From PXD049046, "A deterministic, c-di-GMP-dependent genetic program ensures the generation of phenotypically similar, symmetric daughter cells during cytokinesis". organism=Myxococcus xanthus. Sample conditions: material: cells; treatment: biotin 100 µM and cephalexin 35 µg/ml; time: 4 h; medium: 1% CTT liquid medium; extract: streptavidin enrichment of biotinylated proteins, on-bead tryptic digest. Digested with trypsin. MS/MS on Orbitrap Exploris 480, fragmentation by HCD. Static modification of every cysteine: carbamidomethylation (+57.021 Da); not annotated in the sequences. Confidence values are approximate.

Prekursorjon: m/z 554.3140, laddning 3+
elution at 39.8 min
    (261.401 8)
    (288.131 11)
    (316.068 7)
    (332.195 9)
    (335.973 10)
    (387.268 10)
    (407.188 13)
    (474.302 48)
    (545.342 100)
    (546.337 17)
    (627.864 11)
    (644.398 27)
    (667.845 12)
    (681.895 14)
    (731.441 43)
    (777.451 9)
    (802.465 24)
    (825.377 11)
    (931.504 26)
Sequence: ASFTPLLEASVASVLR
Posterior probability: 99%
Modifications: none; Matched intensity: 76%; Source protein: Winged helix DNA-binding domain-containing protein (BHS09_15110, A0AAE6G019); Residues: 95-110; Organism: Myxococcus xanthus; Measured neutral mass: 1659.920 Da; Order not fixed by the main ion series: A1-T4, P5-L7, V14-R16
What each peak is:
- b3-H2O, 288.131
- y3, 387.268
- b4, 407.188
- y4, 474.302
- y5, 545.342
- y12(2+), 627.864
- y6, 644.398
- y7, 731.441
- y8, 802.465
- y9, 931.504